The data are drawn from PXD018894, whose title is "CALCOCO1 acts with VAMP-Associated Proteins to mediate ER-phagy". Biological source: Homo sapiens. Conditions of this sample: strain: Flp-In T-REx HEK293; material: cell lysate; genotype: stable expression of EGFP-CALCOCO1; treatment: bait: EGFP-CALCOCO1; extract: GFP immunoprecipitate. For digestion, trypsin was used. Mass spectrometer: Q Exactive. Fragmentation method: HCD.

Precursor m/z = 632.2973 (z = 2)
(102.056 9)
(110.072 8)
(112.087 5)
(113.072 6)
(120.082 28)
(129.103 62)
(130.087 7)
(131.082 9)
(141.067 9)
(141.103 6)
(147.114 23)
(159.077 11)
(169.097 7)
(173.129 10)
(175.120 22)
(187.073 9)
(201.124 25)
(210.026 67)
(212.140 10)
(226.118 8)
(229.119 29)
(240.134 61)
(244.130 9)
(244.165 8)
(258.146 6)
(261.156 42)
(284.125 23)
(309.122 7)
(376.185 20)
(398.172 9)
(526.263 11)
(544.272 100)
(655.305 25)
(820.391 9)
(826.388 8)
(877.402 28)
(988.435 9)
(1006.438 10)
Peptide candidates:
- GTVEGFEPADNK | 0.99
Modified residues: none; Calculated mass: 1262.5779 Da; Precursor error: +1.7 ppm; Matched intensity: 79%; Bond coverage: 8 of 11; Residues whose order the peaks leave open: G1-T2, F6-E7, P8-A9
Labelled peaks: 544.272 [y5], 129.103 [y1-H2O], 240.134 [b3-H2O], 261.156 [y2], 229.119 [internal VE], 877.402 [y8], 120.082 [Imm-F], 655.305 [y6-H2O], 201.124 [internal TV], 284.125 [internal PAD], 147.114 [y1], 376.185 [y3], 526.263 [y5-H2O], 159.077 [b2], 1006.438 [y9], 173.129 [internal TV-CO], 187.073 [internal EG], 820.391 [y7], 131.082 [a2], 244.130 [y2-NH3], 988.435 [y9-H2O], 102.056 [Imm-E], 141.067 [b2-H2O], 130.087 [y1-NH3], 169.097 [internal PA], 258.146 [b3], 141.103 [internal PA-CO]